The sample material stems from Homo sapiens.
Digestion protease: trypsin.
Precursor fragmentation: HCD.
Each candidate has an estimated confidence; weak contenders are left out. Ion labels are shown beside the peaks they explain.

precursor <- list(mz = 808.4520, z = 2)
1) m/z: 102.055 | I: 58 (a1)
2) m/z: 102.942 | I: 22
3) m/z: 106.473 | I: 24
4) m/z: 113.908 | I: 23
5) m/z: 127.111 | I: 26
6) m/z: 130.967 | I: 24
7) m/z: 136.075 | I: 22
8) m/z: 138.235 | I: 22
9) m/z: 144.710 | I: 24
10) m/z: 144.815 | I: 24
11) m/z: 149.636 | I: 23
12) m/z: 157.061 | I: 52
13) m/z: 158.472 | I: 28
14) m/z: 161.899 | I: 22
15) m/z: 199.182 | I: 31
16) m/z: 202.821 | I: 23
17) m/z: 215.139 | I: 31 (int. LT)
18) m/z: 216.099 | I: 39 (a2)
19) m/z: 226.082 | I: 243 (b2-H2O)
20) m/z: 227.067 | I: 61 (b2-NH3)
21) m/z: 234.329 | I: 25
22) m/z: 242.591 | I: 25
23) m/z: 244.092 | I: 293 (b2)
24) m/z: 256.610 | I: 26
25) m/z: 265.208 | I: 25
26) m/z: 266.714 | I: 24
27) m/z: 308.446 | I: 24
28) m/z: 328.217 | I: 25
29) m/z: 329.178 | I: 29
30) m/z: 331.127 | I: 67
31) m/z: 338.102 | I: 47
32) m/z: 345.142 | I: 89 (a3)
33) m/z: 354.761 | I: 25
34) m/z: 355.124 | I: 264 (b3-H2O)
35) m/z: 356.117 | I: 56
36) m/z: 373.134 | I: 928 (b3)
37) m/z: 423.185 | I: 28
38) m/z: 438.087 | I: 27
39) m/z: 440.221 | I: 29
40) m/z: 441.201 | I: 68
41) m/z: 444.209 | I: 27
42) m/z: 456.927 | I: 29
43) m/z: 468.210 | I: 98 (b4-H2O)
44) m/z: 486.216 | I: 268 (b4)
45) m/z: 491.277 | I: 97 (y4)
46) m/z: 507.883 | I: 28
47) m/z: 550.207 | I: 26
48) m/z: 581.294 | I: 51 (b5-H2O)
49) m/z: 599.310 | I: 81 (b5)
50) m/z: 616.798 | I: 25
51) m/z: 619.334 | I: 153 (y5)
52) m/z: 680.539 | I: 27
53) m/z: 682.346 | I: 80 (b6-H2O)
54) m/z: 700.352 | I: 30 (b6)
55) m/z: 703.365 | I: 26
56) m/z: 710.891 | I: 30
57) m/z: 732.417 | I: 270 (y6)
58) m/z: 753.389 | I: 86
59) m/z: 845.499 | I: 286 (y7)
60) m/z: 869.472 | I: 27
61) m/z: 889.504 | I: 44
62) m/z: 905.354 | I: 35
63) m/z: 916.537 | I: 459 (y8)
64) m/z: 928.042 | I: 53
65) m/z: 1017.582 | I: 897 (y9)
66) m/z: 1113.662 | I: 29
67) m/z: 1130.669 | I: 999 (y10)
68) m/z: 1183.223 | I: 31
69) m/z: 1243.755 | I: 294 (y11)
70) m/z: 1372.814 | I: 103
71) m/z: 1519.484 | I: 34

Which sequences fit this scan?
[+42.0106]-SNEILTAIIQGMRK
Confidence: high, 99%

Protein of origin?
Importin subunit beta-1 (KPNB1, Q14974), residues 170 to 183.

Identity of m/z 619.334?
The peak at m/z 619.334 belongs to y5, i.e. the last 5 residues (QGMRK), charge 1+.

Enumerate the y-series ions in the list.
y4, y5, y6, y7, y8, y9, y10 and y11.

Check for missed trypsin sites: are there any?
The sequence shows 1: after R13.